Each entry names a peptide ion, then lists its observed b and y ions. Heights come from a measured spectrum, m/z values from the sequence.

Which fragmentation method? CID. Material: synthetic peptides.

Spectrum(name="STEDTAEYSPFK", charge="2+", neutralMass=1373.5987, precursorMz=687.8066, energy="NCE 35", peak_mz=[294.181,318.130,391.234,433.157,478.266,529.245,534.204,593.767,605.241,641.329,644.291,734.284,770.372,841.409,897.347,942.457,984.379,1057.484,1081.432,1186.526,1228.500,1287.574], intensity=[4,2,43,9,100,1,21,19,16,55,5,16,60,52,45,26,24,31,1,28,5,1], assignment=["y2+","b3+","y3+","b4+","y4+","y9++","b5+","y10++","b6+","y5+","y11++","b7+","y6+","y7+","b8+","y8+","b9+","y9+","b10+","y10+","b11+","y11+"])

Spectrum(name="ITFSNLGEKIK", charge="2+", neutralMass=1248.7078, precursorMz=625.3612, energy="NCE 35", peak_mz=[215.139,260.197,287.682,344.224,362.207,388.292,401.245,444.761,449.239,495.766,517.334,518.295,552.308,563.282,568.819,574.356,676.366,687.440,733.388,801.483,862.430,888.515,990.525,1035.583,1103.609,1136.631], intensity=[8,5,1,9,1,17,2,4,3,1,6,83,2,5,100,48,6,17,1,22,7,44,12,55,34,9], assignment=["b2+","y2+","y5++","y6++","b3+","y3+","y7++","y8++","b4+","b9++","y4+","y9++","b10++","b5+","y10++","y5+","b6+","y6+","b7+","y7+","b8+","y8+","b9+","y9+","b10+","y10+"])

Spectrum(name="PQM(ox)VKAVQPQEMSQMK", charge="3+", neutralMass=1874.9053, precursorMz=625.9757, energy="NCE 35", peak_mz=[226.119,247.126,278.153,312.646,336.181,373.154,377.167,385.715,406.212,441.196,449.744,472.222,489.723,493.244,498.271,553.752,562.300,600.317,603.286,624.284,626.821,671.354,692.342,702.852,735.858,752.387,753.327,770.423,799.887,825.904,865.407,881.386,889.934,898.482,978.438,995.534,1106.497,1123.593,1205.565,1276.602,1404.697,1470.708], intensity=[14,1,5,1,1,7,1,4,2,12,16,15,75,9,9,8,12,7,5,1,1,2,4,7,4,14,27,11,4,61,6,21,10,40,100,2,4,1,1,1,1,1], assignment=["b2+","y4++","y2+","y5++","b6++","b3+","y6++","b7++","y3+","y7++","b8++","b4+","y8++","y4+","b9++","y9++","b10++","b5+","y10++","y5+","b11++","b6+","b12++","y12++","b13++","y13++","y6+","b7+","b14++","y14++","b15++","y7+","y15++","b8+","y8+","b9+","y9+","b10+","y10+","y11+","y12+","b13+"])

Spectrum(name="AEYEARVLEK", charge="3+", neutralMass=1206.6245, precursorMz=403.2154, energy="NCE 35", peak_mz=[147.113,195.123,201.087,276.155,322.708,358.227,360.669,364.150,389.239,410.203,422.748,466.745,488.308,493.193,504.280,531.267,564.230,568.801,644.409,715.446,720.331,819.400,932.484], intensity=[1,1,15,1,1,7,1,1,1,1,6,1,1,1,100,1,1,14,1,1,1,1,1], assignment=["y1+","y3++","b2+","y2+","y5++","y6++","b6++","b3+","y3+","b7++","y7++","b8++","y4+","b4+","y8++","b9++","b5+","y9++","y5+","y6+","b6+","b7+","b8+"])

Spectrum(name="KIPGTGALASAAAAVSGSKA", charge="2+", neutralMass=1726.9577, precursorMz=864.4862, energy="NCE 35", peak_mz=[242.186,305.182,339.239,362.203,396.261,449.235,460.246,484.282,497.308,519.801,548.304,552.306,554.330,555.319,590.838,616.336,619.341,625.367,640.372,666.859,690.378,695.370,712.399,738.451,743.897,755.915,761.415,800.439,809.488,819.962,832.452,896.520,919.484,967.557,990.521,1038.594,1103.605,1109.631,1174.643,1180.668,1231.664,1279.737,1332.712,1366.769,1389.733,1423.790,1486.786,1510.822,1599.870], intensity=[1,1,1,1,1,5,1,1,2,1,3,1,1,1,1,1,3,1,1,1,4,1,1,2,100,2,4,13,3,13,6,1,10,1,8,5,5,2,1,2,3,3,2,1,1,1,8,1,1], assignment=["b2+","y3+","b3+","y4+","b4+","y5+","y11++","b11++","b5+","b12++","y6+","y13++","b6+","b13++","b14++","y15++","y7+","b7+","b15++","y16++","y8+","y17++","b17++","b8+","y18++","b18++","y9+","y19++","b9+","b19++","y10+","b10+","y11+","b11+","y12+","b12+","y13+","b13+","y14+","b14+","y15+","b15+","y16+","b16+","y17+","b17+","y18+","b18+","y19+"])

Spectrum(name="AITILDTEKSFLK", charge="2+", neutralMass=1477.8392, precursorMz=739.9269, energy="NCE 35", peak_mz=[260.197,286.176,376.221,399.260,407.265,426.745,484.258,493.282,494.297,512.344,536.798,540.800,597.342,610.332,622.392,627.371,647.866,704.408,728.419,751.435,852.483,857.461,967.509,985.556,1072.589,1080.594,1193.678,1219.657,1294.725,1332.741], intensity=[5,14,3,12,9,5,7,6,33,11,6,12,27,61,22,16,100,20,9,9,26,8,66,4,5,67,10,8,14,12], assignment=["y2+","b3+","y6++","b4+","y3+","y7++","y8++","b9++","y4+","b5+","b10++","y9++","y10++","b11++","y5+","b6+","y11++","y12++","b7+","y6+","y7+","b8+","y8+","b9+","b10+","y9+","y10+","b11+","y11+","b12+"])

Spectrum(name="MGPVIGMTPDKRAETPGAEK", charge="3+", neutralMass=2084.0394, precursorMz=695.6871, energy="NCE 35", peak_mz=[251.137,276.155,286.122,301.661,347.193,366.182,385.190,404.214,498.274,501.267,543.799,555.296,564.283,601.312,602.314,642.334,649.839,686.336,700.362,731.357,742.373,765.883,787.384,792.897,794.393,802.394,841.424,850.935,884.437,900.470,905.453,948.996,958.495,969.974,977.507,999.464,1086.590,1201.617], intensity=[1,1,2,1,1,1,7,1,13,4,40,2,2,2,5,4,8,5,1,1,2,9,3,11,100,1,4,48,5,2,2,4,1,8,8,6,1,1], assignment=["y5++","y2+","b3+","y6++","y3+","y7++","b4+","y4+","b5+","y5+","y10++","b6+","b11++","y11++","y6+","b12++","y12++","b7+","y13++","y7+","b14++","y14++","b8+","b15++","y15++","y8+","b16++","y16++","b9+","y17++","b18++","y18++","y9+","b19++","y19++","b10+","y10+","y11+"])

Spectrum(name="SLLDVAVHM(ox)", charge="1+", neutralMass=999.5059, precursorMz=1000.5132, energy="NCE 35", peak_mz=[303.112,314.207,402.181,429.234,473.218,528.303,572.286,599.340,687.313,698.408,800.397,835.467,913.481], intensity=[20,1,12,3,15,4,16,19,8,30,7,100,1], assignment=["y2+","b3+","y3+","b4+","y4+","b5+","y5+","b6+","y6+","b7+","y7+","b8+","y8+"])

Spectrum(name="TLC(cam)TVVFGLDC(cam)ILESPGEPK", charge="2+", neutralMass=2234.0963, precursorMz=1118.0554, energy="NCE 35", peak_mz=[373.208,375.170,430.230,476.217,527.282,565.282,575.286,614.314,622.795,674.354,679.337,707.848,743.357,781.382,821.423,830.916,856.441,878.444,880.450,969.525,991.528,1010.990,1106.555,1129.556,1244.583,1266.586,1357.667,1379.670,1414.688,1492.754,1561.757,1621.796,1660.825,1708.828,1805.881,1860.941,1862.903,1991.945], intensity=[3,8,4,4,100,13,8,51,16,12,11,11,18,15,14,9,33,8,4,19,9,12,7,13,33,10,20,23,59,16,42,36,36,26,2,3,2,25], assignment=["y3+","b3+","y4+","b4+","y5+","y10++","b5+","y6+","y11++","b6+","y12++","y13++","y7+","y14++","b7+","y15++","y8+","b8+","y16++","y9+","b9+","y18++","b10+","y10+","y11+","b11+","y12+","b12+","y13+","b13+","y14+","b14+","y15+","b15+","b16+","y17+","b17+","b18+"])

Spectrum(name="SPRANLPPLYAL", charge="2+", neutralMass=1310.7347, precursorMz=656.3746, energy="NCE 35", peak_mz=[185.092,203.139,341.193,366.202,368.709,412.230,417.235,473.777,479.286,526.273,555.309,564.332,590.827,639.357,673.392,736.410,786.476,833.463,900.519,946.547,971.556,1109.610,1127.657,1180.647], intensity=[1,1,1,5,1,1,1,4,1,2,64,1,100,35,33,3,1,1,1,16,1,4,1,1], assignment=["b2+","y2+","b3+","y3+","b7++","b4+","b8++","b9++","y4+","b5+","b10++","y10++","b11++","b6+","y6+","b7+","y7+","b8+","y8+","b9+","y9+","b10+","y10+","b11+"])

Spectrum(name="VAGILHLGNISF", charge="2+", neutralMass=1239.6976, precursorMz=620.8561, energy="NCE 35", peak_mz=[228.134,253.118,296.184,341.218,352.726,366.202,381.237,438.259,454.302,480.245,494.801,507.293,535.803,537.267,538.317,571.322,591.361,650.351,704.445,761.467,787.410,875.510,900.494,988.594,1013.578,1070.599,1075.626,1141.636], intensity=[4,37,1,6,1,4,1,4,4,8,19,1,18,4,64,8,9,5,8,6,13,19,33,100,2,20,12,2], assignment=["b3+","y2+","b6++","b4+","b7++","y3+","b8++","b9++","b5+","y4+","b10++","y9++","y10++","y5+","b11++","y11++","b6+","y6+","b7+","b8+","y7+","b9+","y8+","b10+","y9+","y10+","b11+","y11+"])